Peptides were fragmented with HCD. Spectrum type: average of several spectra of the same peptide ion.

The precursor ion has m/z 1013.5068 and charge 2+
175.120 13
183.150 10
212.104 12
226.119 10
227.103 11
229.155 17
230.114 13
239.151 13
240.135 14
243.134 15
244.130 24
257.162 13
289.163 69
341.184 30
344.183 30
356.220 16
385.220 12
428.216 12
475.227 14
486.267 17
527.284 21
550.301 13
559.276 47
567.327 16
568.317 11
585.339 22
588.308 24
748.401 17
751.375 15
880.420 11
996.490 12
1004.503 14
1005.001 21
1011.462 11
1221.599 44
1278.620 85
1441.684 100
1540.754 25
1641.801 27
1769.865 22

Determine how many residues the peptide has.
Peptide length = 17 residues.

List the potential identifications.
KQQTVYGPLMEYIADNR (99%)

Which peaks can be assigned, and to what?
{"y1": 175.120, "y2": 289.163, "y4": 475.227, "y5": 588.308, "y6": 751.375, "y7": 880.420, "y8": 1011.462, "y10": 1221.599, "y11": 1278.620, "y12": 1441.684, "y13": 1540.754, "y14": 1641.801, "y15": 1769.865, "b2": 257.162, "b3": 385.220, "b4": 486.267, "b5": 585.339, "b6": 748.401, "b2-H2O": 239.151, "b2-NH3": 240.135, "b5-H2O": 567.327, "b5-NH3": 568.317, "p-H2O^2+": 1004.503, "p-NH3^2+": 1005.001, "internal QT-H2O": 212.104, "internal QT": 230.114}

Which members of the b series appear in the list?
b2, b3, b4, b5 and b6.